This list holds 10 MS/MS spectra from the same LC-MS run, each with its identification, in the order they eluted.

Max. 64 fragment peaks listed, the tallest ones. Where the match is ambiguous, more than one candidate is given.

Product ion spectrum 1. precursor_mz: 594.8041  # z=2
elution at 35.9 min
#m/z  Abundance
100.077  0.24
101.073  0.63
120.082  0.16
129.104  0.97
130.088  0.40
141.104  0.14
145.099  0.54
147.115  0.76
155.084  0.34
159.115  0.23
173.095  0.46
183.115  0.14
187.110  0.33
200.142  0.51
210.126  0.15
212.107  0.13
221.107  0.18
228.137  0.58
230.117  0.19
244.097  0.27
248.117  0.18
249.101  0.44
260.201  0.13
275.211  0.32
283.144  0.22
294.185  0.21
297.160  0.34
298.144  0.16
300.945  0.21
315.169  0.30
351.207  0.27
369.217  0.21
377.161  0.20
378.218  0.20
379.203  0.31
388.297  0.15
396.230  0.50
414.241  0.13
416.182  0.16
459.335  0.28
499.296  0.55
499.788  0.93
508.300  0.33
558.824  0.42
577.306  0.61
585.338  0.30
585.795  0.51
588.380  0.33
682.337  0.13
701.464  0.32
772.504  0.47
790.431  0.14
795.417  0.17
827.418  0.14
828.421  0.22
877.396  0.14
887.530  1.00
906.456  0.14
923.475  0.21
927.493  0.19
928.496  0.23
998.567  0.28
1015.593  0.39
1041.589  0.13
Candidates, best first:
1) QHQIEQMFK | 99%
Modified residues: none
Monoisotopic mass: 1187.5757 Da
Observed mass: 1187.594 Da
Residues whose order the peaks leave open: Q1-H2, I4-M7
Labelled peaks: 147.115 is y_1, 294.185 is y_2, 795.417 is y_6, 923.475 is y_7, 130.088 is y_1-17, 906.456 is y_7-17, 248.117 is b_2-18, 249.101 is b_2-17, 377.161 is b_3-17, 877.396 is b_7-18, 101.073 is a_1, 585.795 is precursor-18^2, 120.082 is F immonium

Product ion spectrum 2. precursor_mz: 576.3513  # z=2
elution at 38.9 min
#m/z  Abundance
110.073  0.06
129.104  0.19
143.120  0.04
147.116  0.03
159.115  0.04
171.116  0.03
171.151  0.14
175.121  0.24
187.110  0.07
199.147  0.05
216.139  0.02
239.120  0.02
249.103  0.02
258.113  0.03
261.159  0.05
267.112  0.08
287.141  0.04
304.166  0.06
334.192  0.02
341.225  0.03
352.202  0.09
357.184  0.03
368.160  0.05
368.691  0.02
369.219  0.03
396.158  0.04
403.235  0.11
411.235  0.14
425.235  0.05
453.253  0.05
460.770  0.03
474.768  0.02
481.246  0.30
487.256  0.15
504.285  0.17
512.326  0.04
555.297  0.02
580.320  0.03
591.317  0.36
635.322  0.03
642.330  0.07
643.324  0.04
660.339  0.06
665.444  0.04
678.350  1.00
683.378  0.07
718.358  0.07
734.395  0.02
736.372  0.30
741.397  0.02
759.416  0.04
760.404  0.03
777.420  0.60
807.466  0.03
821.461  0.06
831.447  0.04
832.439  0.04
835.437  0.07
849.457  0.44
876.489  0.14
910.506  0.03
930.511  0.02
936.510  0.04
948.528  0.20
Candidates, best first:
1) KLNLPVPENK | 90%
Modified residues: none
Monoisotopic mass: 1150.6710 Da
Observed mass: 1150.688 Da
Residues whose order the peaks leave open: K1-L2, N3-L4, P5-V6, P7-E8
Labelled peaks: 147.116 is y_1, 261.159 is y_2, 487.256 is y_4, 683.378 is y_6, 910.506 is y_8, 665.444 is b_6, 129.104 is y_1-18

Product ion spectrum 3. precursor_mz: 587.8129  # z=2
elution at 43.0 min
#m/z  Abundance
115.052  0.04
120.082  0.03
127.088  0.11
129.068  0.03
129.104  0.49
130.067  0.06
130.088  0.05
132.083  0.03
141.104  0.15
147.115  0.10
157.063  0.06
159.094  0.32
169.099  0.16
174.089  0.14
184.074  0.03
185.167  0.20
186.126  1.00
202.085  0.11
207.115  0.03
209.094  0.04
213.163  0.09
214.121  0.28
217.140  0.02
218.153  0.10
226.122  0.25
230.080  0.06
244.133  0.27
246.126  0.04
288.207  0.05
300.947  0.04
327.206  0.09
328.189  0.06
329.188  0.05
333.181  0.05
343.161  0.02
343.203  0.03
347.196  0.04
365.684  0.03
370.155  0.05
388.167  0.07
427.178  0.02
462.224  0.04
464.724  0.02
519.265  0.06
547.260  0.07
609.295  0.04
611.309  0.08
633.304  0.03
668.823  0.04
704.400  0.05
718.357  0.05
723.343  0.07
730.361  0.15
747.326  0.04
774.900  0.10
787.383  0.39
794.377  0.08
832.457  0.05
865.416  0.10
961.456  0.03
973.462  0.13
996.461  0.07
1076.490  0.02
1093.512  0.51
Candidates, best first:
1) NDIQTSIDLR | 90%
Modified residues: none
Monoisotopic mass: 1173.5990 Da
Observed mass: 1173.611 Da
Residues whose order the peaks leave open: N1-D2, T5-D8, L9-R10
Labelled peaks: 288.207 is y_2, 704.400 is y_6, 832.457 is y_7, 230.080 is b_2, 343.161 is b_3, 202.085 is a_2
Probably co-isolated: NVLVDKPMAANFDEAK (3+, m/z 587.97): 147.115 is y_1, 214.121 is b_2, 218.153 is y_2, 327.206 is b_3, 347.196 is y_3, 462.224 is y_4, 609.295 is y_5, 794.377 is y_7, 865.416 is y_8, 996.461 is y_9, 1093.512 is y_10

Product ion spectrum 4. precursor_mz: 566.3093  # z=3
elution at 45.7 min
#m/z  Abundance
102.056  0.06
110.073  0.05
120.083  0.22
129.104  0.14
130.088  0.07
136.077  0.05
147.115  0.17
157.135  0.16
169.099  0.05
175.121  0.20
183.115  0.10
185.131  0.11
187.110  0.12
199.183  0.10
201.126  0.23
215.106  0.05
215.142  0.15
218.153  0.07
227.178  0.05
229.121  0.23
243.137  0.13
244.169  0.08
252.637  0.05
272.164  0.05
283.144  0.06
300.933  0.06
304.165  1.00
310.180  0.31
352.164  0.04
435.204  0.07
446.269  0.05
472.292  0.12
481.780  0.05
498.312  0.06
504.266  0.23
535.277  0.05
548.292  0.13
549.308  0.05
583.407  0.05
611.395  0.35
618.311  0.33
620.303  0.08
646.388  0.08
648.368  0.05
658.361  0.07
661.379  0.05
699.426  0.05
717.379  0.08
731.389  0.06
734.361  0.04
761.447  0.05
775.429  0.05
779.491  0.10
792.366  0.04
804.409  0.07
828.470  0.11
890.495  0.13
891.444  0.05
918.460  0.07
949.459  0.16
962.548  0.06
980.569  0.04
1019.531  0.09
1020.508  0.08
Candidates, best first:
1) IPEHAIFNESIEVAK | 99%
Modified residues: none
Monoisotopic mass: 1695.8832 Da
Observed mass: 1695.906 Da
Residues whose order the peaks leave open: I1-A5, F7-N8, S10-I11, E12-V13
Labelled peaks: 147.115 is y_1, 218.153 is y_2, 446.269 is y_4, 646.388 is y_6, 775.429 is y_7, 548.292 is b_5, 661.379 is b_6, 129.104 is y_1-18, 130.088 is y_1-17, 201.126 is y_2-17, 1019.531 is y_9-17, 731.389 is b_13-18^2, 102.056 is E immonium, 110.073 is H immonium, 120.083 is F immonium

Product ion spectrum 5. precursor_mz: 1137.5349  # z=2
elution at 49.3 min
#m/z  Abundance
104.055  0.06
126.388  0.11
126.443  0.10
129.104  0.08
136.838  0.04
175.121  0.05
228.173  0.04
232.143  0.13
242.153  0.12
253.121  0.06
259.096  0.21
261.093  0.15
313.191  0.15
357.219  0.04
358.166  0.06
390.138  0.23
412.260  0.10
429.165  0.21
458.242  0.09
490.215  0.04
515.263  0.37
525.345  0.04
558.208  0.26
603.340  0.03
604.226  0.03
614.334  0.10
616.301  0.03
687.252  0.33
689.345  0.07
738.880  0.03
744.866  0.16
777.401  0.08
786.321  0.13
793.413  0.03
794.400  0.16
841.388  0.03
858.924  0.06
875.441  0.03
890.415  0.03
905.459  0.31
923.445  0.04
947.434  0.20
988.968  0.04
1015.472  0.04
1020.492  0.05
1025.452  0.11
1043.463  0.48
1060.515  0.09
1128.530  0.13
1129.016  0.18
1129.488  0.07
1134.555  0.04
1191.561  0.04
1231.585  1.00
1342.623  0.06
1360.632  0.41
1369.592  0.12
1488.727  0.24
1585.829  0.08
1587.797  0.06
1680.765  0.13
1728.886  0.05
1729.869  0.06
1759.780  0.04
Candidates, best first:
1) (-17.03)-QWMEEVKEPNDQYVGPEGR | 90%
Modified residues: cyclisation to pyroglutamate on the N-terminus
Monoisotopic mass: 2273.0059 Da
Observed mass: 2273.055 Da
Residues whose order the peaks leave open: Q1-W2, P9-N10, P16-E17
Labelled peaks: 175.121 is y_1, 232.143 is y_2, 458.242 is y_4, 515.263 is y_5, 614.334 is y_6, 777.401 is y_7, 905.459 is y_8, 1020.492 is y_9, 1231.585 is y_11, 616.301 is y_11^2, 1360.632 is y_12, 1488.727 is y_13, 744.866 is y_13^2, 1587.797 is y_14, 794.400 is y_14^2, 858.924 is y_15^2, 923.445 is y_16^2, 988.968 is y_17^2, 429.165 is b_3, 558.208 is b_4, 687.252 is b_5, 786.321 is b_6, 1043.463 is b_8, 1369.592 is b_11, 1759.780 is b_14, 1342.623 is y_12-18, 1025.452 is b_8-18, 1015.472 is a_8, 1128.530 is precursor-18^2, 1129.016 is precursor-17^2, 228.173 is internal VK, 259.096 is internal EE, 261.093 is internal ME, 357.219 is internal EVK, 358.166 is internal EEV, 390.138 is internal MEE, 104.055 is M immonium

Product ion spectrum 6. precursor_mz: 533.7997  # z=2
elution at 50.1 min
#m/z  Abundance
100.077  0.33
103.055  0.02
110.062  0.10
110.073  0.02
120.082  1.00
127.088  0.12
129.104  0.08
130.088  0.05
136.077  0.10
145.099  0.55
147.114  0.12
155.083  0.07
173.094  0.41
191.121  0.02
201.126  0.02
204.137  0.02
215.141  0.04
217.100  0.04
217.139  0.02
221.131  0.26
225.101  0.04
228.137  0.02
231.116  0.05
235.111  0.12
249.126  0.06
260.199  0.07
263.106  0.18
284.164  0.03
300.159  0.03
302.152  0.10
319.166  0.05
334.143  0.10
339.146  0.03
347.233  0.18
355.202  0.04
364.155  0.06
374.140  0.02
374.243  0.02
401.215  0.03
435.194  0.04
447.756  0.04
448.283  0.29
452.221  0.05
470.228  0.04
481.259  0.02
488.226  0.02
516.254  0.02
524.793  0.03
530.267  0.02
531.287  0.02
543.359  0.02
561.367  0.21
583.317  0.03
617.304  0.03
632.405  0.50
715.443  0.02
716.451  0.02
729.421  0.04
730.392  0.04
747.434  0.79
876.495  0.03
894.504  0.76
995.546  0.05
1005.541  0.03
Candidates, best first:
1) ATFDALTSLK | 99%
Modified residues: none
Monoisotopic mass: 1065.5706 Da
Protein: Small ribosomal subunit protein uS5 (rpsE, A0AB35FZU4)
Observed mass: 1065.585 Da
Residues whose order the peaks leave open: none
Labelled peaks: 147.114 is y_1, 260.199 is y_2, 347.233 is y_3, 448.283 is y_4, 561.367 is y_5, 632.405 is y_6, 747.434 is y_7, 894.504 is y_8, 447.756 is y_8^2, 995.546 is y_9, 173.094 is b_2, 435.194 is b_4, 129.104 is y_1-18, 130.088 is y_1-17, 543.359 is y_5-18, 729.421 is y_7-18, 876.495 is y_8-18, 155.083 is b_2-18, 302.152 is b_3-18, 145.099 is a_2, 524.793 is precursor-18^2, 201.126 is internal SL, 215.141 is internal LT, 221.131 is internal TF-28, 231.116 is internal TF-18, 235.111 is internal FD-28, 249.126 is internal TF, 263.106 is internal FD, 300.159 is internal DAL, 334.143 is internal FDA, 364.155 is internal TFD, 120.082 is F immonium

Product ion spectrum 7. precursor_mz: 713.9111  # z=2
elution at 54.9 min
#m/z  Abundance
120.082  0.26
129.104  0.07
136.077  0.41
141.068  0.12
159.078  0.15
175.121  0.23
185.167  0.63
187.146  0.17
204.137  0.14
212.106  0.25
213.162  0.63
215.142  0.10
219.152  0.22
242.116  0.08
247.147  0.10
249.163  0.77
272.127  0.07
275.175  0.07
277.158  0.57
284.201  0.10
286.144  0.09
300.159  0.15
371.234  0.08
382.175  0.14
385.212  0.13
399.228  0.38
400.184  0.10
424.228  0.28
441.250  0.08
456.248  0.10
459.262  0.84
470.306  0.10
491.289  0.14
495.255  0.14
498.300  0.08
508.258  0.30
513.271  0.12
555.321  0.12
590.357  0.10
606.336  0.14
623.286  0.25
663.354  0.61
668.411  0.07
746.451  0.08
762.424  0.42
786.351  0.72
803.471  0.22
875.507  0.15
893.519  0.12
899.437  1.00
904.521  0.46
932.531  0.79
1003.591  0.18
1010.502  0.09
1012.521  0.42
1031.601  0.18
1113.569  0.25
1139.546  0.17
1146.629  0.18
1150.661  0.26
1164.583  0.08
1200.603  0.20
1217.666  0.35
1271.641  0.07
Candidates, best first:
1) YIFVTGGVVSSLGK | 98%
Modified residues: none
Monoisotopic mass: 1425.7868 Da
Observed mass: 1425.808 Da
Residues whose order the peaks leave open: Y1-I2, G7-V8, S10-L12, G13-K14
Labelled peaks: 204.137 is y_2, 491.289 is y_5, 590.357 is y_6, 746.451 is y_8, 803.471 is y_9, 904.521 is y_10, 1003.591 is y_11, 1150.661 is y_12, 277.158 is b_2, 424.228 is b_3, 129.104 is y_1-18, 606.336 is b_5-18, 663.354 is b_6-18, 249.163 is a_2, 120.082 is F immonium, 136.077 is Y immonium

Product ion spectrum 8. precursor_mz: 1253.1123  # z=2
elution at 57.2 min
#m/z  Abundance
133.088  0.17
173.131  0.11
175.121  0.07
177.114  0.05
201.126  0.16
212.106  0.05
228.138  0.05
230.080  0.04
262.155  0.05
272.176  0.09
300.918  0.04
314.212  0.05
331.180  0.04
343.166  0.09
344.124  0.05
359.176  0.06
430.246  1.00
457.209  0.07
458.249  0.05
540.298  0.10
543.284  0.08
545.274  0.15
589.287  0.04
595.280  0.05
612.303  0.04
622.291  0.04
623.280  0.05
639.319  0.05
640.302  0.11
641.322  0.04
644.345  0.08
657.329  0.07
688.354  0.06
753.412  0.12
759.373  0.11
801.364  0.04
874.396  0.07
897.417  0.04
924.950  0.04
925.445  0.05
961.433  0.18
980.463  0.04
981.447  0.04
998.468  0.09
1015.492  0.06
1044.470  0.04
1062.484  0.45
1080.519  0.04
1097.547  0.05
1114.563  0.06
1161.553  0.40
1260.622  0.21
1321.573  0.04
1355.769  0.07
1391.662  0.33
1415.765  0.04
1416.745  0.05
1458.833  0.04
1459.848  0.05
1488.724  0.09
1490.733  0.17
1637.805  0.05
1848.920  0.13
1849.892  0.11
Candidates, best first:
1) TVLNDNPNFVMVVTSDDVDPASR | 99%
Modified residues: none
Monoisotopic mass: 2504.1853 Da
Protein: ATP synthase subunit delta (atpH, A0A9Q3SV77)
Observed mass: 2504.210 Da
Residues whose order the peaks leave open: T1-V2, N4-D5, P7-N8, P20-A21
Labelled peaks: 175.121 is y_1, 262.155 is y_2, 430.246 is y_4, 545.274 is y_5, 644.345 is y_6, 759.373 is y_7, 874.396 is y_8, 961.433 is y_9, 1062.484 is y_10, 1161.553 is y_11, 1260.622 is y_12, 1391.662 is y_13, 1490.733 is y_14, 1637.805 is y_15, 924.950 is y_17^2, 201.126 is b_2, 314.212 is b_3, 543.284 is b_5, 657.329 is b_6, 1015.492 is b_9, 1114.563 is b_10, 1044.470 is y_10-18, 639.319 is b_6-18, 640.302 is b_6-17, 998.468 is b_9-17, 1097.547 is b_10-17, 173.131 is a_2, 212.106 is internal NP, 228.138 is internal LN, 230.080 is internal ND, 343.166 is internal LND, 344.124 is internal NDN, 359.176 is internal PNF, 457.209 is internal LNDN, 589.287 is internal PNFVM, 688.354 is internal PNFVMV, 925.445 is y_17^2 isotope

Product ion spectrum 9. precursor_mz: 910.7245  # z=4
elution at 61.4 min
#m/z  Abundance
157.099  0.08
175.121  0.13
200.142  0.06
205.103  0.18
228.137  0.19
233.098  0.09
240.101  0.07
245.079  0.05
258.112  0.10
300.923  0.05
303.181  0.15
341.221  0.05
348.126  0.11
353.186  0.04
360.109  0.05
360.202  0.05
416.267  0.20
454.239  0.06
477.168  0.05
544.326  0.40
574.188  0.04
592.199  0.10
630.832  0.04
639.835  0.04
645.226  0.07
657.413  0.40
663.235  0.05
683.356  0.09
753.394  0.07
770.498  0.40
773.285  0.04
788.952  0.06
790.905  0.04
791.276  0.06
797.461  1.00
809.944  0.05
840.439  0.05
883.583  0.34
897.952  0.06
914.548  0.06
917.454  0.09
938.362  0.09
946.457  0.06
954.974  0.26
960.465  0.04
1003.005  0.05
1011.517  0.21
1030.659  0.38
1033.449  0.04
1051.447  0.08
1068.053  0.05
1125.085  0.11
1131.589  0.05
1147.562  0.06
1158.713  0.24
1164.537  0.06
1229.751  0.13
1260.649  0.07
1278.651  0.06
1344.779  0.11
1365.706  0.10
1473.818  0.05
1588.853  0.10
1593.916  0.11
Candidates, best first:
1) EQLTIWHEQLINIINDVNTPHTLGGITNDANR | 90%
Modified residues: none
Monoisotopic mass: 3638.8441 Da
Protein: Uncharacterized protein (C122C_0434, A0A9Q3SYM5)
Observed mass: 3638.869 Da
Residues whose order the peaks leave open: E1-Q2, L3-L10, N18-T19, P20-H21, T22-L23, G24-D29, A30-N31
Labelled peaks: 175.121 is y_1, 360.202 is y_3, 917.454 is y_9, 1131.589 is y_11, 1365.706 is y_13, 683.356 is y_13^2, 790.905 is y_15^2, 840.439 is y_16^2, 897.952 is y_17^2, 954.974 is y_18^2, 1011.517 is y_19^2, 1068.053 is y_20^2, 1125.085 is y_21^2, 258.112 is b_2, 639.835 is b_10^2, 753.394 is b_12^2, 809.944 is b_13^2, 946.457 is y_18-17^2, 1003.005 is y_19-17^2, 240.101 is b_2-18, 353.186 is b_3-18, 454.239 is b_4-18, 1147.562 is b_9-18, 1260.649 is b_10-18, 630.832 is b_10-18^2, 228.137 is internal LGG, 341.221 is internal LIN

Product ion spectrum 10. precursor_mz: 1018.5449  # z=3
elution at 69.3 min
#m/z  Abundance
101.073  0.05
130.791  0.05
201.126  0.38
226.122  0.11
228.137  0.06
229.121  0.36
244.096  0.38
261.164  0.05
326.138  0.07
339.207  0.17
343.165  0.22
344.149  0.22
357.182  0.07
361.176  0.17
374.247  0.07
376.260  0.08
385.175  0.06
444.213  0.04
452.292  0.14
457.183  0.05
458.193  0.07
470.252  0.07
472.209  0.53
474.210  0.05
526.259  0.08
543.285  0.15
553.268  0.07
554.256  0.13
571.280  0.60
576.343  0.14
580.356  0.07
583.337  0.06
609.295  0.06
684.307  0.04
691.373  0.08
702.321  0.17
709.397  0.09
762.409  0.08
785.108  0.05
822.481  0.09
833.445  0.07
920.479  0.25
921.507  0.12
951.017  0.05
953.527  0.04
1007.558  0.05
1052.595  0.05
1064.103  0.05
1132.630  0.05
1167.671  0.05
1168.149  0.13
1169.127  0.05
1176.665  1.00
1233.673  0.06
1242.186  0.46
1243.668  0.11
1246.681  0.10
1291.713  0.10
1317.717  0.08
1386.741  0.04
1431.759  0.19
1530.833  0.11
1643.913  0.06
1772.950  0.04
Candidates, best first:
1) DLDQVMPQLIQELVNANLVSAADAETKK | 99%
Modified residues: none
Monoisotopic mass: 3052.5751 Da
Observed mass: 3052.613 Da
Residues whose order the peaks leave open: D1-L2, P7-Q8, L18-V19, A24-E25, T26-K28
Labelled peaks: 376.260 is y_3, 576.343 is y_5, 691.373 is y_6, 762.409 is y_7, 833.445 is y_8, 920.479 is y_9, 1132.630 is y_11, 1246.681 is y_12, 1317.717 is y_13, 1431.759 is y_14, 1530.833 is y_15, 1643.913 is y_16, 1772.950 is y_17, 951.017 is y_18^2, 1007.558 is y_19^2, 1064.103 is y_20^2, 1176.665 is y_22^2, 1242.186 is y_23^2, 1291.713 is y_24^2, 229.121 is b_2, 344.149 is b_3, 472.209 is b_4, 571.280 is b_5, 702.321 is b_6, 1168.149 is y_22-17^2, 1233.673 is y_23-17^2, 326.138 is b_3-18, 553.268 is b_5-18, 554.256 is b_5-17, 684.307 is b_6-18, 201.126 is a_2, 444.213 is a_4, 543.285 is a_5, 226.122 is internal PQ, 228.137 is internal QV, 244.096 is internal DQ, 339.207 is internal PQL, 343.165 is internal DQV, 357.182 is internal LDQ, 452.292 is internal PQLI, 470.252 is internal MPQL, 474.210 is internal DQVM, 580.356 is internal PQLIQ, 709.397 is internal PQLIQE, 101.073 is Q immonium

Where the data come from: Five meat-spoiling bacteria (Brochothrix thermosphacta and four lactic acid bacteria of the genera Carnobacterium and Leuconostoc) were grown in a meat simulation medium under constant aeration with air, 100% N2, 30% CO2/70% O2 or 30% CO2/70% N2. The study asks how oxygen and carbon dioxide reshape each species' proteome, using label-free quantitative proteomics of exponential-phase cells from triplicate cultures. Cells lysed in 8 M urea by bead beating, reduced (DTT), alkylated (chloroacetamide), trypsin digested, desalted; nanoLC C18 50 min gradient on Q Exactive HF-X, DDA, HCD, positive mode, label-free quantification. Sample conditions: material: bacterial cells; medium: meat simulation medium; time: exponential growth phase. The digesting enzyme was trypsin. MS instrument: Q Exactive HF-X | fragmentation: HCD.